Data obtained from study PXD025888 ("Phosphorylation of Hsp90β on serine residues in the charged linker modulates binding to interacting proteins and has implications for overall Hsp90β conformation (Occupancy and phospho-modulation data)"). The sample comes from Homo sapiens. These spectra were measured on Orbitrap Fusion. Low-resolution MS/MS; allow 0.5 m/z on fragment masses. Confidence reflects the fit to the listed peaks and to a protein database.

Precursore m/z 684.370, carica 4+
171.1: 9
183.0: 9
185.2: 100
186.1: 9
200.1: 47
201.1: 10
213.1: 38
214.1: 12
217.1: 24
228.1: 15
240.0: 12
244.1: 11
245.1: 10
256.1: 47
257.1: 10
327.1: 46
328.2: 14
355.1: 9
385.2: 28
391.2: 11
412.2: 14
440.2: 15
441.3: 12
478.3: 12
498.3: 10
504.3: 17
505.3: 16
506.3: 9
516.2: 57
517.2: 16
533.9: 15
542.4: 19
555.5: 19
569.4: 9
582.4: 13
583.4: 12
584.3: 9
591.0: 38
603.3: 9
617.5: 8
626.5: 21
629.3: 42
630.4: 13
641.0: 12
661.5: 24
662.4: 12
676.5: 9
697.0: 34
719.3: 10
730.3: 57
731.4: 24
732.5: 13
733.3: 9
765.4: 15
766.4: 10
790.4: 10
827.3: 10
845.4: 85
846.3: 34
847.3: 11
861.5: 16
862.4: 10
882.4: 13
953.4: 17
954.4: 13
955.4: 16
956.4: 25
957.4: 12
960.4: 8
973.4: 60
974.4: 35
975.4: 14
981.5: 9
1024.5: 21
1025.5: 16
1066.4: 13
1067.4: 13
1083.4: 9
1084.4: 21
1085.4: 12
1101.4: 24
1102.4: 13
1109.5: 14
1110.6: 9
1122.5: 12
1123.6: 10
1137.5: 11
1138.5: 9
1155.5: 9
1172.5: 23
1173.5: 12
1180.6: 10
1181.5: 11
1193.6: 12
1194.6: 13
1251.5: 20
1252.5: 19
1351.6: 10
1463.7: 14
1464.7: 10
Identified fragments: y1 or a2 at 185.2, b2 at 213.1, y2 at 256.1, b3 at 327.1, y3 at 385.2, a4 at 412.2, b4 at 440.2, y4 at 516.2, y4 13C at 517.2, b5 at 603.3, y5 at 629.3, y5 13C at 630.4, b12^2 at 661.5, b13^2 at 697.0, y6 at 730.3, y6 13C at 731.4, y7 at 845.4, y7 13C at 846.3, y8-18 at 955.4, y8-17 at 956.4, y8-17 13C at 957.4, y8 at 973.4, y8 13C at 974.4, y18^2 at 981.5, y9-18 at 1083.4, y9 at 1101.4, y9 13C at 1102.4, y10-17 at 1155.5, y10 at 1172.5, y10 13C at 1173.5, b11 at 1193.6, b14 at 1463.7, b14 13C at 1464.7
Sequence: LVNLYGLLHGLQAAVAQQDTLMEAR(+10)
Estimated probability: 99%
Alternative assignments: none
Elemental formula: C114[13C]6H198N30[15N]4O36S | Calculated mass: 2733.4511 Da | Organism: Homo sapiens | Order not shown by the fragments: L1-V2, G6-L7, L8-L11, A24-R25